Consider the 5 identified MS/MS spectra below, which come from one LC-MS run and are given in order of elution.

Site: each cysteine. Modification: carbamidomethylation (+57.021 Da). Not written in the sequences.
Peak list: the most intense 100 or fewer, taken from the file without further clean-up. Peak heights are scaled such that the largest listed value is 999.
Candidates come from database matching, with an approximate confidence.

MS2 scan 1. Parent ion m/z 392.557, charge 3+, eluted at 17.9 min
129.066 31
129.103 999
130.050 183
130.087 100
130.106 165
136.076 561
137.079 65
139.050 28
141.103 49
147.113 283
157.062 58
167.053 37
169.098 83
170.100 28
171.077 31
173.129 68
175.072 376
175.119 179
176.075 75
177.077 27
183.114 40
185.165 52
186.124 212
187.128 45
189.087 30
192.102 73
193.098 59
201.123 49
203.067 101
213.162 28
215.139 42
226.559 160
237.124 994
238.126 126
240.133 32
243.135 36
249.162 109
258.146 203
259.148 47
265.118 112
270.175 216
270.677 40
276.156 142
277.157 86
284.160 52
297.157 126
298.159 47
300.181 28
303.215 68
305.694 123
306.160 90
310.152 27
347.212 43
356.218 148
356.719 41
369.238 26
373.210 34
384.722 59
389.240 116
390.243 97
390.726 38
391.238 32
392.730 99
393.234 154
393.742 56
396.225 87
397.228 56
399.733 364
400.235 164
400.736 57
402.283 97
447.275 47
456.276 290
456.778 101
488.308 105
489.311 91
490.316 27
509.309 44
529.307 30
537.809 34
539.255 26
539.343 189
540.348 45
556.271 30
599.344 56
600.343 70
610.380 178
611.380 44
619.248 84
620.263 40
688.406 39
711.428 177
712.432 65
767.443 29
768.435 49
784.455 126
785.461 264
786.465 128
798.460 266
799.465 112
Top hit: TYLSTAHVKR - 0.99
Peak labels: 237.124: a2; 136.076: immonium Y; 399.733: y7 2+; 456.276: y8 2+; 798.460: y7; 270.175: y4 2+; 539.343: y4; 175.119: y1; 610.380: y5; 711.428: y6; 400.235: y7 2+ M+1; 356.218: y6 2+; 238.126: a2 M+1; 305.694: y5 2+; 265.118: b2; 799.465: y7 M+1; 249.162: internal-YL-CO; 456.778: y8 2+ M+1; 402.283: y3; 277.157: internal-YL; 173.129: internal-LS-CO; 303.215: y2; 137.079: immonium Y M+1; 712.432: y6 M+1; 400.736: y7 2+ M+2; 201.123: internal-LS; 447.275: y8-H2O 2+; 540.348: y4 M+1; 611.380: y5 M+1; 347.212: y6-H2O 2+; 356.719: y6 2+ M+1; 270.677: y4 2+ M+1; 183.114: internal-LS-H2O; 390.726: y7-H2O 2+; 373.210: internal-LSTA; 537.809: y9 2+; 171.077: internal-ST-H2O; 189.087: internal-ST; 310.152: internal-TAH

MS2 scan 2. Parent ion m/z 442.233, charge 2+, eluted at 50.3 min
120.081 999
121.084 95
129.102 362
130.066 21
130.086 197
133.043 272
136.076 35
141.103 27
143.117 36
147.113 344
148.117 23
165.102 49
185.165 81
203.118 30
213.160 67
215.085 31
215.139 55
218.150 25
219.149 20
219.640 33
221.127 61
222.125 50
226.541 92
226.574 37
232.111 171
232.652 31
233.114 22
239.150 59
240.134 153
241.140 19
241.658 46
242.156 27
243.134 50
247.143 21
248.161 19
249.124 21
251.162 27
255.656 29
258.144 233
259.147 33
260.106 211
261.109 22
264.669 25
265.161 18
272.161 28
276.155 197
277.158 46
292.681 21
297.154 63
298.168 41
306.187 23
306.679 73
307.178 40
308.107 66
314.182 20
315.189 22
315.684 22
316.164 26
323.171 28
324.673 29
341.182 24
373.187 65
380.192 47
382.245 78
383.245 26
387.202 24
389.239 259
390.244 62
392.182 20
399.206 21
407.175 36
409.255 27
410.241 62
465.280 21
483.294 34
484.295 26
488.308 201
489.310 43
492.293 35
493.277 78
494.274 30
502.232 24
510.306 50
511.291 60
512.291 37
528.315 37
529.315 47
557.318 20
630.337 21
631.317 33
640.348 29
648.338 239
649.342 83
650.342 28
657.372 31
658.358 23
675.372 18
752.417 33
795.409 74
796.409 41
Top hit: MDYLLTK - 0.90
Peak labels: 129.102: y1-H2O; 147.113: y1; 130.086: y1-NH3; 136.076: immonium Y; 752.417: y6; 148.117: y1 M+1; 248.161: y2
Likely co-fragmented peptide: QKGLTFCVLEK (3+, m/z 441.58): 276.155: y2; 314.182: b3; 389.239: y3; 488.308: y4; 528.315: b5; 648.338: y5; 795.409: y6

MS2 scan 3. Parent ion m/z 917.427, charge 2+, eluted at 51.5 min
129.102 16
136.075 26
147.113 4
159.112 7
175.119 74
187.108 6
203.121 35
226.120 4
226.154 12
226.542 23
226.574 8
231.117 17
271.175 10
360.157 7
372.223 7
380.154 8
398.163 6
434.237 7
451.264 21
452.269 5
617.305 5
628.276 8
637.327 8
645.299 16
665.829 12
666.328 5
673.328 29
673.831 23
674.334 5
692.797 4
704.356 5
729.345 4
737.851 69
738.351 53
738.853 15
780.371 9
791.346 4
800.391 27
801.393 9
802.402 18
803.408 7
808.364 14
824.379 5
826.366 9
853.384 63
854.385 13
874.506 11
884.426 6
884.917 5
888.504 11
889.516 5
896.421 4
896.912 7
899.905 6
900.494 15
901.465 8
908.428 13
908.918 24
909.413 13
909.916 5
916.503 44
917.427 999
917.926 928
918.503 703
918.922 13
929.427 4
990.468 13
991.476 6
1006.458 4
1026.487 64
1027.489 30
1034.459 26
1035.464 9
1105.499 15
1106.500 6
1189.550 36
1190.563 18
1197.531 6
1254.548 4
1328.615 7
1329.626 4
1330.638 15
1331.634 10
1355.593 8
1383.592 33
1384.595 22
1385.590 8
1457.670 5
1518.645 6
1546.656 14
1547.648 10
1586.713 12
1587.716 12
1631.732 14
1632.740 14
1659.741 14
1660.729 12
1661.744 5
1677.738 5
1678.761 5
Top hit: MVEERYPEYGEYIR - 0.99
Peak labels: 917.427: precursor 2+; 917.926: precursor 2+ M+1; 175.119: y1; 737.851: y11 2+; 1026.487: y8; 738.351: y11 2+ M+1; 1189.550: y9; 203.121: a2; 1383.592: b11; 1027.489: y8 M+1; 673.328: y10 2+; 800.391: y6; 136.075: immonium Y; 1034.459: b8; 908.918: precursor-NH3 2+; 673.831: y10 2+ M+1; 1384.595: b11 M+1; 451.264: y3; 1190.563: y9 M+1; 231.117: b2; 645.299: b5; 738.853: y11 2+ M+2; 1659.741: b13; 1631.732: a13; 808.364: b6; 1546.656: b12; 1632.740: a13 M+1; 908.428: precursor-H2O 2+; 909.413: precursor-NH3 2+ M+1; 1586.713: y12-NH3; 1587.716: y12-NH3 M+1; 1547.648: b12 M+1; 271.175: y2-NH3; 1035.464: b8 M+1; 801.393: y6 M+1; 780.371: a6; 1355.593: a11; 637.327: y5; 628.276: b5-NH3; 1385.590: b11 M+2; 434.237: y3-NH3; 1328.615: y10-NH3; 360.157: b3; 1197.531: b9; 1518.645: a12; 674.334: y10 2+ M+2; 909.916: precursor-NH3 2+ M+2; 617.305: a5; 452.269: y3 M+1; 1457.670: y11-NH3; 791.346: b6-NH3; 1254.548: b10; 1006.458: a8; 729.345: y11-NH3 2+; 1329.626: y10-NH3 M+1; 929.427: y7

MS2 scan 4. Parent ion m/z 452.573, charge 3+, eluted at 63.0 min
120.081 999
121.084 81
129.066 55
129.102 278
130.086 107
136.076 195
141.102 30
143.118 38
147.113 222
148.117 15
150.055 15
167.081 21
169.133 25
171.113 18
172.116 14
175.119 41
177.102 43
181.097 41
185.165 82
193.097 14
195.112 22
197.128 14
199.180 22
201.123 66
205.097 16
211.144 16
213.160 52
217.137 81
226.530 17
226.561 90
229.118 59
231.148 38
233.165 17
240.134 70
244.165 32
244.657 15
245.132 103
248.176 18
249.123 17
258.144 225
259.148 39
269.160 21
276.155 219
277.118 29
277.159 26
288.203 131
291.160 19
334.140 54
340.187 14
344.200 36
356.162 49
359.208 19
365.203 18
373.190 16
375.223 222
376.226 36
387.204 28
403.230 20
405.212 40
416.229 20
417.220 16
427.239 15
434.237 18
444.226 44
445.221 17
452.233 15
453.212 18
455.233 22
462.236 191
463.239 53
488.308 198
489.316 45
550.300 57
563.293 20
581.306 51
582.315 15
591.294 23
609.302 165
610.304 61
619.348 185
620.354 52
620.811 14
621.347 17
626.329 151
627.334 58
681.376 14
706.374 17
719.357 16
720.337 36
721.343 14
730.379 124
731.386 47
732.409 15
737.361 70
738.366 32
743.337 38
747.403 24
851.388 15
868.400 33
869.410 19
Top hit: KFEGFQMLVEK - 0.99
Peak labels: 120.081: immonium F; 129.102: y1-H2O; 258.144: y2-H2O; 147.113: y1; 375.223: y3; 276.155: y2; 488.308: y4; 462.236: b4; 619.348: y5; 609.302: b5; 730.379: y6-NH3; 130.086: y1-NH3; 245.132: internal-ML; 185.165: internal-LV-CO; 217.137: internal-ML-CO; 121.084: immonium F M+1; 737.361: b6; 201.123: internal-VE-CO; 610.304: b5 M+1; 229.118: internal-VE; 334.140: internal-FEG; 463.239: b4 M+1; 213.160: internal-LV; 620.354: y5 M+1; 581.306: a5; 731.386: y6-NH3 M+1; 489.316: y4 M+1; 444.226: b4-H2O; 177.102: internal-GF-CO; 405.212: b3; 259.148: y2-H2O M+1; 376.226: y3 M+1; 344.200: internal-MLV; 720.337: b6-NH3; 868.400: b7; 738.366: b6 M+1; 277.118: internal-FE; 387.204: b3-H2O; 277.159: y2 M+1; 747.403: y6; 591.294: b5-H2O; 869.410: b7 M+1; 434.237: a4; 248.176: a2; 365.203: y6-H2O 2+; 249.123: internal-FE-CO; 373.190: internal-QML; 205.097: internal-GF; 719.357: b6-H2O; 148.117: y1 M+1; 582.315: a5 M+1; 244.657: y4 2+; 721.343: b6-NH3 M+1

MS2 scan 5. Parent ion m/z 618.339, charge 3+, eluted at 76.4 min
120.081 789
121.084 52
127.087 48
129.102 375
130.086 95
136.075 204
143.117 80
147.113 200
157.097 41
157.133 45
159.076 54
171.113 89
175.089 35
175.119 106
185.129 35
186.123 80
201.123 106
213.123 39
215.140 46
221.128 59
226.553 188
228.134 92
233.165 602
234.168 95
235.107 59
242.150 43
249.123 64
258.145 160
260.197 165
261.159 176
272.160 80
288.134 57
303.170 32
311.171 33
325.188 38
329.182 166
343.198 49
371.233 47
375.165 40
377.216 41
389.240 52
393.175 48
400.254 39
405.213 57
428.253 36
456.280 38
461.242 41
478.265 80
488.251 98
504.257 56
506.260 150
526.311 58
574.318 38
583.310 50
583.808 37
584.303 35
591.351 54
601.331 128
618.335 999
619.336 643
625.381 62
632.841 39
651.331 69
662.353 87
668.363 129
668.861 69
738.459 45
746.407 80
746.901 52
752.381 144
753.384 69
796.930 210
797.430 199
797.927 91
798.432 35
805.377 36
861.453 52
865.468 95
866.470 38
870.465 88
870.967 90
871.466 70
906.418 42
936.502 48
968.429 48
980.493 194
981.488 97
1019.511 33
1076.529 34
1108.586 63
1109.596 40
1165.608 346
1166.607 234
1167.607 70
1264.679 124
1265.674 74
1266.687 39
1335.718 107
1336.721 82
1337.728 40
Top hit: IFTGVAVGKDITFDELK - 0.99
Peak labels: 120.081: immonium F; 233.165: a2; 129.102: y1-H2O; 1165.608: y10; 1166.607: y10 M+1; 796.930: y15 2+; 147.113: y1; 797.430: y15 2+ M+1; 980.493: y8; 261.159: b2; 329.182: internal-TGVA; 260.197: y2; 258.145: internal-TGV; 752.381: y6; 668.363: y12 2+; 1264.679: y11; 1335.718: y12; 981.488: y8 M+1; 234.168: a2 M+1; 130.086: y1-NH3; 865.468: y7; 228.134: internal-GVA; 797.927: y15 2+ M+2; 870.967: y16 2+ M+1; 171.113: internal-VA; 870.465: y16 2+; 1336.721: y12 M+1; 186.123: internal-GK; 746.407: y14 2+; 143.117: internal-VA-CO; 1265.674: y11 M+1; 1167.607: y10 M+2; 871.466: y16 2+ M+2; 668.861: y12 2+ M+1; 651.331: y5; 753.384: y6 M+1; 249.123: internal-FT; 1108.586: y9; 221.128: internal-FT-CO; 405.213: internal-FTGV; 159.076: internal-TG; 121.084: immonium F M+1; 861.453: y16-H2O 2+; 389.240: y3; 583.310: y10 2+; 371.233: y3-H2O; 215.140: internal-IT; 157.097: internal-GV; 1109.596: y9 M+1; 1337.728: y12 M+2; 1266.687: y11 M+2; 632.841: y11 2+; 866.470: y7 M+1; 583.808: y10 2+ M+1; 428.253: b9-H2O 2+; 798.432: y15 2+ M+3

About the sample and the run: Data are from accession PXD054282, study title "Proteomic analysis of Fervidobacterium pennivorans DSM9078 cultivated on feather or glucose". Sample organism: Fervidobacterium pennivorans DSM 9078. Recorded for this sample: strain: DSM 9078; genome: CP003260. Cleaved with trypsin. MS instrument: Orbitrap Exploris 480.